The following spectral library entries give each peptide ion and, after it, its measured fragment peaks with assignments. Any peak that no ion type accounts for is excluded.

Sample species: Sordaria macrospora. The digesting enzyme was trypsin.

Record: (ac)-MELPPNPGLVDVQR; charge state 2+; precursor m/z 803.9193
1191.651 <80%> y11
1174.610 <3%> y11-NH3
1173.624 <1%> y11-H2O
1094.592 <25%> y10
997.536 <7%> y9
883.498 <34%> y8
786.439 <3%> y7
729.430 <1%> y6
616.341 <4%> y5
596.325 <100%> y11 2+
576.312 <2%> int PPNPGL
547.798 <5%> y10 2+
517.273 <5%> y4
442.252 <3%> y8 2+
416.184 <6%> b3
402.245 <10%> y3
388.190 <3%> a3
309.155 <13%> int PPN
303.175 <1%> y2
303.100 <35%> b2
212.103 <6%> int PN
175.119 <4%> y1
174.058 <26%> b1
146.063 <6%> a1
Match probability: 0.99

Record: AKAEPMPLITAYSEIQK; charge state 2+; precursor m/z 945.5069
1490.801 <59%> y13
1473.754 <9%> y13-NH3
1262.697 <100%> y11
1123.614 <4%> b11
1052.568 <24%> b10
951.525 <16%> b9
939.477 <49%> y8
767.391 <24%> y6
628.312 <34%> b6
604.329 <22%> y5
552.317 <18%> int PMPLI
439.236 <11%> int PMPL
400.219 <58%> b4
388.255 <18%> y3
383.193 <6%> b4-NH3
382.209 <11%> b4-H2O
372.224 <10%> a4
329.183 <13%> int KAE
324.229 <6%> int PLI
311.171 <16%> int KAE-H2O
298.140 <5%> int AEP
275.170 <20%> y2
271.175 <15%> b3
258.144 <23%> y2-NH3
257.162 <14%> y2-H2O
253.165 <21%> b3-H2O
229.100 <13%> int PM
211.143 <7%> int PL
201.106 <8%> int PM-CO
200.139 <41%> b2
183.150 <4%> int PL-CO
147.112 <11%> y1
Match probability: 0.99